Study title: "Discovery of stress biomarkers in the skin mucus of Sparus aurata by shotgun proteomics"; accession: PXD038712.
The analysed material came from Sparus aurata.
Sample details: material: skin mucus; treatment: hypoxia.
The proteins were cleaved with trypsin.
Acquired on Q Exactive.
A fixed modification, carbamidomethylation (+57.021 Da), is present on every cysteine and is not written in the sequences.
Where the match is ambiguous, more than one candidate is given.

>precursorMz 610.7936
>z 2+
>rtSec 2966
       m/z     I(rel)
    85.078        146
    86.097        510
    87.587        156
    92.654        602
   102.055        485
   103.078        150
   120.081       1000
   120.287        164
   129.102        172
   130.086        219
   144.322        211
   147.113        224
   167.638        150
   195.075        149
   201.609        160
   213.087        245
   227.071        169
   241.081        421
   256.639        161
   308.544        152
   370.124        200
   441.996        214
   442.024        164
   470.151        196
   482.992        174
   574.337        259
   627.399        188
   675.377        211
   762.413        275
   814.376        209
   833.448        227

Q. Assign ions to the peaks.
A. y(1) = 147.113; y(4) = 574.337; y(5) = 675.377; y(6) = 762.413; y(7) = 833.448; y(1)-H2O = 129.102; y(1)-NH3 = 130.086; b(2)-H2O = 241.081; b(3)-H2O = 370.124; a(1) = 102.055; immonium L/I = 86.097

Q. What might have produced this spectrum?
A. {"EEEASTWQLK": "almost certain, 99%"}

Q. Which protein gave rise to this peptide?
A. Ezrin b (EZR, A0A671VIE1), residues 512 to 521.

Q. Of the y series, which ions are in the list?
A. y1, y4, y5, y6 and y7.

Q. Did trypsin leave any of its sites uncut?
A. Count: 0.